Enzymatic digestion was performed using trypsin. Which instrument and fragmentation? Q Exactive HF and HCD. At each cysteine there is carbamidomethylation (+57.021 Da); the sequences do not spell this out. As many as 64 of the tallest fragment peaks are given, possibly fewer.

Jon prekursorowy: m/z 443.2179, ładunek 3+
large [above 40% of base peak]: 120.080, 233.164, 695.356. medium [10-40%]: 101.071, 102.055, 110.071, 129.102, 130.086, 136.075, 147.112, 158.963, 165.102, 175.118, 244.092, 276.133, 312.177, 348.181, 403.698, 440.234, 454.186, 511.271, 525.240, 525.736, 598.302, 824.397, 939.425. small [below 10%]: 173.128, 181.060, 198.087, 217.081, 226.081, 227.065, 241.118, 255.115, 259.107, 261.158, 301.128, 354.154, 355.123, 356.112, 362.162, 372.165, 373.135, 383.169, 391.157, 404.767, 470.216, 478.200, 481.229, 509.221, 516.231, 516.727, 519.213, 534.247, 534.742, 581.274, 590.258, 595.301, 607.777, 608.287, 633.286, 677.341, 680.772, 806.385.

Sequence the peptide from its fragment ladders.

The 3+ precursor at m/z 443.2179 corresponds to a neutral mass of 1326.632 Da.

y series, C-terminal end first, starting from the mass of water plus a proton (19.018):
y1 175.118: +156.100 = R
y2 312.177: +137.059 = H
y3 440.234: +128.057 = Q
y4 511.271: +71.037 = A
y5 598.302: +87.031 = S
y6 695.356: +97.054 = P
y7 824.397: +129.041 = E
y8 939.425: +115.028 = D
The whole peptide (MH+) lies 388.21 above the last y ion, matching an unread stretch

b series, N-terminal residue first, counted from a proton (1.007):
b2 261.158: +260.151 = possibly F + L/I
b? 633.286: +372.128 = an unread stretch

Joining the ladders at b 261.158 and y 939.425: 128.06 = Q

Sequence with mass gaps: {260.151}QDEPSAQHR.

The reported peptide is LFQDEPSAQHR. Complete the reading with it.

Gap 260.151 -> LF (260.152)
Total: 1326.632 Da calculated, 1326.632 Da from the precursor.

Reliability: 99%
Ion assignments: y1+ 175.12, y2+ 312.18, y3+ 440.23, y4+ 511.27, y5+ 598.30, y6+ 695.36, y6++ 348.18, y7+ 824.40, y8+ 939.43, y8++ 470.22, y9++ 534.25, y10++ 607.78, b2+ 261.16, b5+ 633.29, y5-NH3+ 581.27, y6-H2O+ 677.34, y7-H2O+ 806.39, y7-H2O++ 403.70, y9-H2O++ 525.24, y9-NH3++ 525.74, a2+ 233.16, internal-QD 244.09, internal-FQ 276.13, internal-QDE-H2O 355.12, internal-QDE 373.14, internal-FQD 391.16, imm Q 101.07, imm E 102.06, imm H 110.07, imm F 120.08